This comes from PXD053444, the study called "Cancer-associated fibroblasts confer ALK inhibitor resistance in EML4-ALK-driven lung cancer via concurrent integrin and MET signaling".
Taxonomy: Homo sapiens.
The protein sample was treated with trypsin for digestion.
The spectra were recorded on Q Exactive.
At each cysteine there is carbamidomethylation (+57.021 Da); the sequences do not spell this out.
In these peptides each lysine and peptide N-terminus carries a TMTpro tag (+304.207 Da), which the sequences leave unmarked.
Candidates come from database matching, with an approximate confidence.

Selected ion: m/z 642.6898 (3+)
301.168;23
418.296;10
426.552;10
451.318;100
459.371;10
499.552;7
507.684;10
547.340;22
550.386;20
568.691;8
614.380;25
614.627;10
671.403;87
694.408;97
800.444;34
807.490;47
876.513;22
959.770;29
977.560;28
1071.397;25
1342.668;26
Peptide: IEFISTMEGYK (99%)
PTMs: only the fixed ones
Calculated mass: 1925.0465 Da
Precursor mass error: +0.5 ppm
Intensity explained: 73%
Bond coverage: 8 of 10
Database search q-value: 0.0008
Neutral mass: 1925.048 Da
Stretches of unproven order: S5-M7
Peak identities:
301.168;23 n/a
418.296;10 b1
426.552;10 n/a
451.318;100 y1
459.371;10 n/a
499.552;7 n/a
507.684;10 n/a
547.340;22 b2
550.386;20 n/a
568.691;8 n/a
614.380;25 y2
614.627;10 n/a
671.403;87 y3
694.408;97 b3
800.444;34 y4
807.490;47 b4
876.513;22 b5-H2O
959.770;29 n/a
977.560;28 b6-H2O
1071.397;25 n/a
1342.668;26 n/a